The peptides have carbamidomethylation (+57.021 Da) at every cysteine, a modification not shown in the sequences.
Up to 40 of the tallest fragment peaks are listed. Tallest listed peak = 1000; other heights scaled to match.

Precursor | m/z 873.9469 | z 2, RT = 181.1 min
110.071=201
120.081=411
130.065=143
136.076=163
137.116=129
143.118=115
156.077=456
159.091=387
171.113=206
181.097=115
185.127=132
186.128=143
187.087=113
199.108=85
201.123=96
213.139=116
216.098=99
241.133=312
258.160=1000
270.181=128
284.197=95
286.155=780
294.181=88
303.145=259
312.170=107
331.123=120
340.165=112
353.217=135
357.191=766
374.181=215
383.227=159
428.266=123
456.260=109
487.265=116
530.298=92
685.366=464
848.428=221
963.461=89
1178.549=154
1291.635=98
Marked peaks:
y1 +H 156.077
y2 +F 303.145
y3 +A 374.181
y4 +L 487.265
y6 +PT 685.366
y7 +Y 848.428
y8 +D 963.461
y10 +SQ 1178.549
y11 +L 1291.635
b2 +WV 286.155
b3 +A 357.191
b4 +V 456.260
a2 258.160
a4 428.266
internal VA-CO 143.118
internal VA 171.113
internal PT-H2O 181.097
internal LA 185.127
internal PT 199.108
internal LS 201.123
internal SQ 216.098
internal VAV 270.181
internal AVL 284.197
internal SQD 331.123
internal PTLA 383.227
internal PTLAF 530.298
imm. H 110.071
imm. F 120.081
imm. Y 136.076
imm. W 159.091
Peptide: WVAVLSQDYPTLAFH (0.99)
Mods: none | Molecular formula: C84H119N19O22 | Theoretical neutral mass: 1745.8777 Da | Organism: Homo sapiens | Measured neutral mass: 1745.879 Da | Stretches of unproven order: W1-V2, S6-Q7, P10-T11

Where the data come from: Species of origin: Homo sapiens. Dissociation method: HCD.